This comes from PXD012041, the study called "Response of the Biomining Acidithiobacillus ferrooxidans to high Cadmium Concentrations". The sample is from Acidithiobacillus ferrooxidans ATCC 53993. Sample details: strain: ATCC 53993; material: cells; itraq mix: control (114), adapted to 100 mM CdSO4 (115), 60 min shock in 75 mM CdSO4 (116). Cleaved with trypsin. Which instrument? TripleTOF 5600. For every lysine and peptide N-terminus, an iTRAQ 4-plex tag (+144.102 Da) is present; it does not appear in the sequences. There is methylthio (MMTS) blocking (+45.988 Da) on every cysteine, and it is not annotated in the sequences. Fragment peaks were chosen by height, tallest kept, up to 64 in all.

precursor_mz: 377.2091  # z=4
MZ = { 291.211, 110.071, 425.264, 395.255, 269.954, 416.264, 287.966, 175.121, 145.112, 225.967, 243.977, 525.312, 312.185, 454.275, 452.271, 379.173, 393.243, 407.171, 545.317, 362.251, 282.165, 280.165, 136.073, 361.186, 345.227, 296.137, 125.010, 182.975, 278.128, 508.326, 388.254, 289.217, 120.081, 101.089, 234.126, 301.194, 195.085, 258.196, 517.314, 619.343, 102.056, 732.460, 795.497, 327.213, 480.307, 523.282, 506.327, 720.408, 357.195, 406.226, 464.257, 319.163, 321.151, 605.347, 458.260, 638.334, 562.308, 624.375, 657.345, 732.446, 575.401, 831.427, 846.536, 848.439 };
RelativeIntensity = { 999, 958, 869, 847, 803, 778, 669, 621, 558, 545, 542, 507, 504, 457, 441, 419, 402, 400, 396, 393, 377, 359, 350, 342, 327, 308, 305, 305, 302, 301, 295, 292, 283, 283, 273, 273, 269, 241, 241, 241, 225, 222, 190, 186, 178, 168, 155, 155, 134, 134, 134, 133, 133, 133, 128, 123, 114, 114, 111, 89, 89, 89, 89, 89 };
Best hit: LSAELQTGHIHR [99%]
Molecular formula: C62[13C]3H108N21[15N]O19
Precursor mass error: -10.5 ppm
Explained intensity: 25%
Protein's organism: Acidithiobacillus ferrooxidans
Observed mass: 1504.807 Da
Fragment annotation: 102.056 is imm E; 110.071 is imm H; 175.121 is y1; 258.196 is b1; 278.128 is internal TGH-H2O; 296.137 is internal TGH; 327.213 is b2-H2O; 345.227 is b2; 416.264 is b3; 425.264 is y3; 619.343 is y5; 657.345 is b11-H2O²⁺; 831.427 is y7-NH3; 848.439 is y7